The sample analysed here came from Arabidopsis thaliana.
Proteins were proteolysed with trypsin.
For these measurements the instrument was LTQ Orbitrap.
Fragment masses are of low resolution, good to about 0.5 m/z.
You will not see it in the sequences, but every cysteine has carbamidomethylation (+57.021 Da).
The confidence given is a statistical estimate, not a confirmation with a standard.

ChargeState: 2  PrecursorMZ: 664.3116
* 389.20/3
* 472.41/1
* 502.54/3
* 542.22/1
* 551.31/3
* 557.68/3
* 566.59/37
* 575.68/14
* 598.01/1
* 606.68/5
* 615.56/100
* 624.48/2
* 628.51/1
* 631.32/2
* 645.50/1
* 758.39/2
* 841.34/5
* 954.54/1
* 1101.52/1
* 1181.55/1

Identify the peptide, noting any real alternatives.
1) HLS(+79.97)RALT(+79.97)LEK (prob. 99%)

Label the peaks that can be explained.
389.20	y3
472.41	y4-H3PO4
615.56	p-H3PO4(2+)
758.39	b6
841.34	b7-H3PO4
954.54	b8-H3PO4
1181.55	b9

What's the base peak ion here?
Peak at m/z 615.56, assigned p-H3PO4(2+): the whole peptide after loss of phosphoric acid.

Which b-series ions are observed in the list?
b6 and b9.